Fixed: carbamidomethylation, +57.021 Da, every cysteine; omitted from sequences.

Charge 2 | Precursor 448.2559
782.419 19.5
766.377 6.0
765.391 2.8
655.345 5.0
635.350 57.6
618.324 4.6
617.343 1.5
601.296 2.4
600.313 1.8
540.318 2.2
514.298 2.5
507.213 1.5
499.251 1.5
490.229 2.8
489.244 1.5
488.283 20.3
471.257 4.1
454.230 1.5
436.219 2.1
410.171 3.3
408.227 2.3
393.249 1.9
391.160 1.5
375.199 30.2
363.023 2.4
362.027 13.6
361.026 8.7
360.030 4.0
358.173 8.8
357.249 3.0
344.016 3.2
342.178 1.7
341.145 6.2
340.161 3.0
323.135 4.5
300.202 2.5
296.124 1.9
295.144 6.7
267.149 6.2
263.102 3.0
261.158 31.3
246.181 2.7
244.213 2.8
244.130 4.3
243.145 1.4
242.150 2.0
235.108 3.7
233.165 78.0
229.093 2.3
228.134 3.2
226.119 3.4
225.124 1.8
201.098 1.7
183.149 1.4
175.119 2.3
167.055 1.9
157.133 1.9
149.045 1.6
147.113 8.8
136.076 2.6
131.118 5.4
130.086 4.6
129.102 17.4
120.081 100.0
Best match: LFFLNNK
Confidence: very likely
Formula: C44H66N10O10
Calculated monoisotopic mass: 894.4963 Da
Matched intensity: 77%
Peak identities:
120.081 imm. F
233.165 a2
635.350 b5
261.158 b2
375.199 y3
488.283 y4
782.419 y6
129.102 y1-H2O
358.173 y3-NH3
147.113 y1
295.144 int FF
267.149 int FF-CO
618.324 b5-NH3
130.086 y1-NH3
244.130 y2-NH3
471.257 y4-NH3
228.134 int LN
765.391 y6-NH3
408.227 b3
229.093 int NN
201.098 int NN-CO
342.178 int LNN
489.244 int FLNN
617.343 b5-H2O
243.145 y2-H2O

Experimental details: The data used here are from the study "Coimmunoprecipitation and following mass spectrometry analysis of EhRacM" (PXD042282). Source species: Entamoeba histolytica HM-1:IMSS. The sample: strain: HM-1:IMSS; material: trophozoites; genotype: HA-EhRacM overexpression; treatment: DSP crosslinking; medium: BIS medium; extract: anti-HA co-immunoprecipitation eluate. Digest: trypsin. The instrument used was Orbitrap Fusion Lumos.